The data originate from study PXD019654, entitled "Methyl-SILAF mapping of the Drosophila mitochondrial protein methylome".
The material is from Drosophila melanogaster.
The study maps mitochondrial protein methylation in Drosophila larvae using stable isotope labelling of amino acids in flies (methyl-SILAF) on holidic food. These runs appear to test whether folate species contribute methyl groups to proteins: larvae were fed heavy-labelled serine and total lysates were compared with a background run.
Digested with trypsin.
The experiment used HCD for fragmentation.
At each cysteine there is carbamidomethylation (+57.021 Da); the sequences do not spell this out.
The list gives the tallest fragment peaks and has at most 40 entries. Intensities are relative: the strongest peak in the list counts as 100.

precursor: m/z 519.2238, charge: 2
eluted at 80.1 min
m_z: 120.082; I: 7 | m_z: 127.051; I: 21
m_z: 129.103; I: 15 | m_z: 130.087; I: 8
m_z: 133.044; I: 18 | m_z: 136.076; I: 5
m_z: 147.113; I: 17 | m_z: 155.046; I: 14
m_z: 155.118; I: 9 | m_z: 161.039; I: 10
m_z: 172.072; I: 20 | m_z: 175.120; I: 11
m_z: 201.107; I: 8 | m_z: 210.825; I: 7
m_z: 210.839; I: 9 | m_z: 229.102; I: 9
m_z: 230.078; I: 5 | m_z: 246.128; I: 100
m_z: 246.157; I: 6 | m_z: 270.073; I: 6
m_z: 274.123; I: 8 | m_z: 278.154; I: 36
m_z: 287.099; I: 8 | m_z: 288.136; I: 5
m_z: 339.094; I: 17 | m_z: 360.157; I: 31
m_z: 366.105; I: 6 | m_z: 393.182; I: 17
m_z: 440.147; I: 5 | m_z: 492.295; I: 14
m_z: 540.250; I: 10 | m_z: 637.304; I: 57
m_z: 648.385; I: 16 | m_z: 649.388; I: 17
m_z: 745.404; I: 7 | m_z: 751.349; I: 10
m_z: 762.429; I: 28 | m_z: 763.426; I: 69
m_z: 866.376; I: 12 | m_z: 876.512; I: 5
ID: GNDNPFDMK - very high
Mods: none
Formula: C43H64N12O16S
Calculated mass: 1036.4284 Da
Mass error: +4.5 ppm
Matched intensity: 39%
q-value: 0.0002
Source protein: RH49324p (COX5B, Q86NN8)
Protein positions: 84-92
Taxon: Drosophila melanogaster
Observed mass: 1036.433 Da
Order taken from the database: G1-N2
Peaks accounted for:
mz,ion
120.082,imm. F
129.103,y1-H2O
130.087,y1-NH3
147.113,y1
155.046,b2-NH3
172.072,b2
270.073,b3-NH3
278.154,y2
287.099,b3
360.157,PFD internal
393.182,y3
540.250,y4
637.304,y5
751.349,y6
866.376,y7